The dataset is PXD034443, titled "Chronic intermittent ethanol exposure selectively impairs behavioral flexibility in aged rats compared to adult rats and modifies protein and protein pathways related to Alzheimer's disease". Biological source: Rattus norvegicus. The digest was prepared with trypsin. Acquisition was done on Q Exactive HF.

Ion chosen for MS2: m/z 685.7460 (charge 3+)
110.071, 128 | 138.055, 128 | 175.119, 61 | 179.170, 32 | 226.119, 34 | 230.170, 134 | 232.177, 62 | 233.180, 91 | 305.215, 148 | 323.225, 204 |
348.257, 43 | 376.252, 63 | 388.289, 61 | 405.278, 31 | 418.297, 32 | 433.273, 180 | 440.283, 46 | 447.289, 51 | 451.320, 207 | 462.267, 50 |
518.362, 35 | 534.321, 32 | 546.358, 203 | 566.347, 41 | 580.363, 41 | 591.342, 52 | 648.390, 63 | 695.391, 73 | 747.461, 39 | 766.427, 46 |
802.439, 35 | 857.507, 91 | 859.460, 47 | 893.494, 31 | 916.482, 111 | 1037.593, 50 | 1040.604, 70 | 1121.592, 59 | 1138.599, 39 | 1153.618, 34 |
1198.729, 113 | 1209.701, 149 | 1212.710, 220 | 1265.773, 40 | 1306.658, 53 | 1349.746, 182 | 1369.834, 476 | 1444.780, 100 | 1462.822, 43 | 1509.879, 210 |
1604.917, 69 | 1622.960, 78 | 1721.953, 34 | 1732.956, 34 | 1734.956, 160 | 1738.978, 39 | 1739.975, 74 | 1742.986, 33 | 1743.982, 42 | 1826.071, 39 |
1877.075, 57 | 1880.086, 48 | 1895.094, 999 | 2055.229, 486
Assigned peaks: 305.215 -> tag ion, 405.278 -> a1, 433.273 -> b1, 451.320 -> y1, 518.362 -> a2, 546.358 -> b2, 566.347 -> y2, 695.391 -> y3, 766.427 -> y4, 857.507 -> b5, 1198.729 -> y5, 1509.879 -> y8, 1604.917 -> b9, 1622.960 -> y9, 2055.229 -> precursor
Best match: [+304.2071]-QLPVDK[+304.2071]AEDK[+304.2071] (very strong, 99%)
Modifications: a TMTpro tag on the N-terminus, a TMTpro tag on K6 and a TMTpro tag on K10 | Chemical formula: C73[13C]21H158N16[15N]6O27 | Calculated mass: 2054.2193 Da | Error: -1.5 ppm | Explained intensity: 30% | Backbone bonds with an ion: 7 of 9 | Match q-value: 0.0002 | Observed mass: 2054.216 Da